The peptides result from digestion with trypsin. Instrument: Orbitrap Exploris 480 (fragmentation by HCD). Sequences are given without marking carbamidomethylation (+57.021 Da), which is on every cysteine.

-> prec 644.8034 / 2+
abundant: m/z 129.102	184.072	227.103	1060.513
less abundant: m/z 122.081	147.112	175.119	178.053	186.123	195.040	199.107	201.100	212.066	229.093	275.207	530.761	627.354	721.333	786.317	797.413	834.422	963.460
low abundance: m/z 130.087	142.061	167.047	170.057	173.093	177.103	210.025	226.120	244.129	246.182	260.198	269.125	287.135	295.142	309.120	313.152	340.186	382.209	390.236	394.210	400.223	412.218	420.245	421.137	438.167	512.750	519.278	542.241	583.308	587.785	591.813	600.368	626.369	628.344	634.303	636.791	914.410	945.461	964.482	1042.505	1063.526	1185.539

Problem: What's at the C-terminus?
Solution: K (lysine).

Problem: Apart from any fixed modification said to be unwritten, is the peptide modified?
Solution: No reportable modification.

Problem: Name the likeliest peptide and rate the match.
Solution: NNPEISDEDKK (99%)

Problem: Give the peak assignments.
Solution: y1+ at 147.112; y2+ at 275.207; y3+ at 390.236; y4+ at 519.278; y5+ at 634.303; y6+ at 721.333; y7+ at 834.422; y8+ at 963.460; y9+ at 1060.513; y9++ at 530.761; y10++ at 587.785; b2+ at 229.093; y1-H2O+ at 129.102; y1-NH3+ at 130.087; y8-H2O+ at 945.461; y9-H2O+ at 1042.505; b2-NH3+ at 212.066; b3-NH3+ at 309.120; a2+ at 201.100; int PE-CO at 199.107; int PE at 227.103; int DK at 244.129; int PEI at 340.186; int PEISD at 542.241

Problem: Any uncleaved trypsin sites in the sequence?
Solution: missed=1; after K10.

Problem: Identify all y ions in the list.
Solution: y1, y2, y3, y4, y5, y6, y7, y8, y9 and y10.

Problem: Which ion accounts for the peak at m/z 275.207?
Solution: At m/z 275.207: y2+, corresponding to the last 2 residues (KK), charge 1+.

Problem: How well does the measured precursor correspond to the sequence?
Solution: The m/z should be 644.8044 in theory, so the error is -1.6 ppm.